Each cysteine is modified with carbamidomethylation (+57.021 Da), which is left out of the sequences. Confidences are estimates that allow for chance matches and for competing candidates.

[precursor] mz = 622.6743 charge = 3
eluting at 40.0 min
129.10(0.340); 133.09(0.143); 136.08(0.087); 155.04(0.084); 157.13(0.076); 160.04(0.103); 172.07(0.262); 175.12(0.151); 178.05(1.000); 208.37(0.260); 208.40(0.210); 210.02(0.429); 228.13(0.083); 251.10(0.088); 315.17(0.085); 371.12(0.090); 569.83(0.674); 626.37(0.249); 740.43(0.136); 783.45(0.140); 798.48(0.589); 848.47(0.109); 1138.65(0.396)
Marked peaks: y1 +R 175.12 | y7 798.48 | y10 +PDK 1138.65 | y10²⁺ 569.83 | y11²⁺ +L 626.37 | y14²⁺ +SLN 783.45 | b2 +GN 172.07 | b2-NH3 155.04 | b4-NH3 371.12 | int LN 228.13
First choice: GNESLNLPDKPIQVVSR
Estimated probability: 90%
Alternative assignments: -
Modifications: none; Molecular formula: C80H136N24O27; Calculated mass: 1865.0007 Da; Bonds covered: 6 of 16; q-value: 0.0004; Protein: Phosphate-binding protein (RAM_46195, A0A9R0P7J7); Precursor neutral mass: 1865.001 Da; Order taken from the database: G1-N2, S4-N6, P8-K10, P11-S16

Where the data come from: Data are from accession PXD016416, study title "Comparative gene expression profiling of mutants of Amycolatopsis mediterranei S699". Source organism: Amycolatopsis mediterranei S699. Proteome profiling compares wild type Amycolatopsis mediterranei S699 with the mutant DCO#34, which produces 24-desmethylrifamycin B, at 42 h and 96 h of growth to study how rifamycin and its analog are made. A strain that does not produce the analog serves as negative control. Experimental condition: material: cells. Enzyme: trypsin. The measurements were made on Q Exactive.